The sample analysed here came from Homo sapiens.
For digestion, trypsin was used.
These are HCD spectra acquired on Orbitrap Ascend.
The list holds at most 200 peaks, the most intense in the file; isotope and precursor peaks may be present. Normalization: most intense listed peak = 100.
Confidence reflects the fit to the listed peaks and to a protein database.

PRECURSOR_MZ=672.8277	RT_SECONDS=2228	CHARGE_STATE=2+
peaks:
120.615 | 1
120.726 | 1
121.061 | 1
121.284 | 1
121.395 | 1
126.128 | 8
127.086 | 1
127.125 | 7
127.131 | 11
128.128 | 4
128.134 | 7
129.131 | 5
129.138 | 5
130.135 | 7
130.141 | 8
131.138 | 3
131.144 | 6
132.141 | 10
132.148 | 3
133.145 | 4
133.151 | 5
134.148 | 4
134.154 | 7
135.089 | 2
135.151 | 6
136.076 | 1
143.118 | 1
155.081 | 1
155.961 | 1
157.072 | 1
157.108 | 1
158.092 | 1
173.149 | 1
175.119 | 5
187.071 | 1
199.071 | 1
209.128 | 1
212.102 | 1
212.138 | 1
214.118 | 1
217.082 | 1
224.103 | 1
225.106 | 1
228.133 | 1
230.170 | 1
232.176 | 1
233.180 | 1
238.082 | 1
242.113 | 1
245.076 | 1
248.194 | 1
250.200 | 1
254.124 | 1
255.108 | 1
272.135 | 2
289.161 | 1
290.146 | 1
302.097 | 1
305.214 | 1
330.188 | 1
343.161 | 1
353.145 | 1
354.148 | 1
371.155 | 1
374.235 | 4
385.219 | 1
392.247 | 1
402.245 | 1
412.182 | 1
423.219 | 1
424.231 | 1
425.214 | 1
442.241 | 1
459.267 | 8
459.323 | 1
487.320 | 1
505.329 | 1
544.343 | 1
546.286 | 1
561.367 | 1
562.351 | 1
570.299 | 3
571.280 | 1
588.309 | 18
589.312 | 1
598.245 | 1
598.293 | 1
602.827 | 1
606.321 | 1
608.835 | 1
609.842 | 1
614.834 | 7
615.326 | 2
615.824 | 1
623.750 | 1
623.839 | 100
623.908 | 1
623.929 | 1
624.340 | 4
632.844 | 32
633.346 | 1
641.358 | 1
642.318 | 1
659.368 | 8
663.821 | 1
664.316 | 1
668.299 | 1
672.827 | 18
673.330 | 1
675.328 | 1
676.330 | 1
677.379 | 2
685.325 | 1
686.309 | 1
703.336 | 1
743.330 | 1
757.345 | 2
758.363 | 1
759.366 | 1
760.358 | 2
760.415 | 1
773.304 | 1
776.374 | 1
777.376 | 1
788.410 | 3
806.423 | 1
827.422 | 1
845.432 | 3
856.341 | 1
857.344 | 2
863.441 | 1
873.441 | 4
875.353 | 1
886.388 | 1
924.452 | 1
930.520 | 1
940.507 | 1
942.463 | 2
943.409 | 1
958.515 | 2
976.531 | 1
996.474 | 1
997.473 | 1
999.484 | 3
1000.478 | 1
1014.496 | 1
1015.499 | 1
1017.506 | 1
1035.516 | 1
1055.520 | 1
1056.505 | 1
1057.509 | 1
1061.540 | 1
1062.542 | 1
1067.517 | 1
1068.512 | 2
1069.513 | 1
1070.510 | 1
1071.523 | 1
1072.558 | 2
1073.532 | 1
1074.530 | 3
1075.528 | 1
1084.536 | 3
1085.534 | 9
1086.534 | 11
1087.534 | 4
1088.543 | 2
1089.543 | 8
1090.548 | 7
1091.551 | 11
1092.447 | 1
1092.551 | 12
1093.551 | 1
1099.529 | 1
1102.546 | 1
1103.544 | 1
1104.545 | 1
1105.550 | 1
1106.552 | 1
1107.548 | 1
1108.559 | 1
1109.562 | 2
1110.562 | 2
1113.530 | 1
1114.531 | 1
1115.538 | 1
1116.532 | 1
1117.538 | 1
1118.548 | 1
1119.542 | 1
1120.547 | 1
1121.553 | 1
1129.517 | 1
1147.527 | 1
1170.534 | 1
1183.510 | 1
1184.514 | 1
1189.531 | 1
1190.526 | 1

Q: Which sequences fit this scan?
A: {"(tmtpro)-S(ph)LGDEGLNR": "99%"}

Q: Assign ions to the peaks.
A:
| m/z | ion |
|---|---|
| 175.119 | y(1) |
| 289.161 | y(2) |
| 402.245 | y(3) |
| 459.267 | y(4) |
| 588.309 | y(5) |
| 703.336 | y(6) |
| 760.358 | y(7) |
| 873.441 | y(8) |
| 642.318 | b(3) |
| 757.345 | b(4) |
| 886.388 | b(5) |
| 943.409 | b(6) |
| 1170.534 | b(8) |
| 157.108 | y(1)-H2O |
| 158.092 | y(1)-NH3 |
| 272.135 | y(2)-NH3 |
| 385.219 | y(3)-NH3 |
| 442.241 | y(4)-NH3 |
| 570.299 | y(5)-H2O |
| 571.280 | y(5)-NH3 |
| 685.325 | y(6)-H2O |
| 686.309 | y(6)-NH3 |
| 743.330 | y(7)-NH3 |
| 487.320 | b(2)-H3PO4 |
| 544.343 | b(3)-H3PO4 |
| 659.368 | b(4)-H3PO4 |
| 788.410 | b(5)-H3PO4 |
| 845.432 | b(6)-H3PO4 |
| 958.515 | b(7)-H3PO4 |
| 1072.558 | b(8)-H3PO4 |
| 623.839 | prec-H3PO4 2+ |
| 663.821 | prec-H2O 2+ |
| 672.827 | prec 2+ |
| 187.071 | EG internal |
| 217.082 | DE-CO internal |
| 228.133 | LN internal |
| 245.076 | DE internal |
| 302.097 | GDE internal |
| 305.214 | whole tag |
| 126.128 | tag reporter |
| 127.125 | tag reporter |
| 127.131 | tag reporter |
| 128.128 | tag reporter |
| 128.134 | tag reporter |
| 129.131 | tag reporter |
| 129.138 | tag reporter |
| 130.135 | tag reporter |
| 130.141 | tag reporter |
| 131.138 | tag reporter |
| 131.144 | tag reporter |
| 132.141 | tag reporter |
| 132.148 | tag reporter |
| 133.145 | tag reporter |
| 133.151 | tag reporter |
| 134.148 | tag reporter |
| 134.154 | tag reporter |
| 135.151 | tag reporter |
| 589.312 | y(5) isotope |
| 624.340 | prec-H3PO4 2+ isotope |
| 673.330 | prec 2+ isotope |

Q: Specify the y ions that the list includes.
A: y1, y2, y3, y4, y5, y6, y7 and y8.